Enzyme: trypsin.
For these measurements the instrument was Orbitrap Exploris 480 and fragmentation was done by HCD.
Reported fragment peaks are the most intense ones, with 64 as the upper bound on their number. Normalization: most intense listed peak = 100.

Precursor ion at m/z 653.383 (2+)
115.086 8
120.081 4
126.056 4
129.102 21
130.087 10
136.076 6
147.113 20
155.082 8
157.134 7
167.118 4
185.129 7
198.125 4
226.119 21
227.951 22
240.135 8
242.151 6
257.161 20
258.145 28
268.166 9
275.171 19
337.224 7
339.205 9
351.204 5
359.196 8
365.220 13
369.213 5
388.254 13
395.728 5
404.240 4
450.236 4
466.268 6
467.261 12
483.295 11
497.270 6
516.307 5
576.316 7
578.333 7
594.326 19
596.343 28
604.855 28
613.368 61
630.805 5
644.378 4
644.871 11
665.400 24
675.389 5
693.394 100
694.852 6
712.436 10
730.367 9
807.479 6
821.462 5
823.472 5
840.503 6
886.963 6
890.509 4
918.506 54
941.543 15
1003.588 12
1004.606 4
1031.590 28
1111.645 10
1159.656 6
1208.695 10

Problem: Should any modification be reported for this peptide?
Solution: Negative.

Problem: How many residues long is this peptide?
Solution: The peptide has 12 residues.

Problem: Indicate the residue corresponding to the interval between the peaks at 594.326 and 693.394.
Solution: Taking the difference yields 99.068, in agreement with valine (V), residue mass 99.068.

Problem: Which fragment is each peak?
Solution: 147.113 is y1 +K, 275.171 is y2 +Q, 388.254 is y3 +I, 613.368 is y5 +PQ, 712.436 is y6 +V, 840.503 is y7 +Q, 941.543 is y8 +T, 1111.645 is y10 +GL, 1208.695 is y11 +P, 604.855 is y11^2, 365.220 is b4, 466.268 is b5 +T, 594.326 is b6 +Q, 693.394 is b7 +V, 918.506 is b9 +PQ, 1031.590 is b10 +I, 1159.656 is b11 +Q, 129.102 is y1-H2O, 130.087 is y1-NH3, 257.161 is y2-H2O, 258.145 is y2-NH3, 596.343 is y5-NH3, 823.472 is y7-NH3, 576.316 is b6-H2O, 675.389 is b7-H2O, 167.118 is a2, 337.224 is a4, 665.400 is a7, 890.509 is a9, 1003.588 is a10, 644.378 is precursor-H2O^2, 644.871 is precursor-NH3^2, 155.082 is int PG, 198.125 is int PQ-CO, 226.119 is int PQ, 242.151 is int QI, 268.166 is int PGL, 339.205 is int PQI, 369.213 is int PGLT, 467.261 is int PQIQ, 497.270 is int PGLTQ

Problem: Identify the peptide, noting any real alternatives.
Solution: PPGLTQVPQIQK
Estimated probability: 0.99

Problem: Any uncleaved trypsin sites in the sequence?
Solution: None were missed.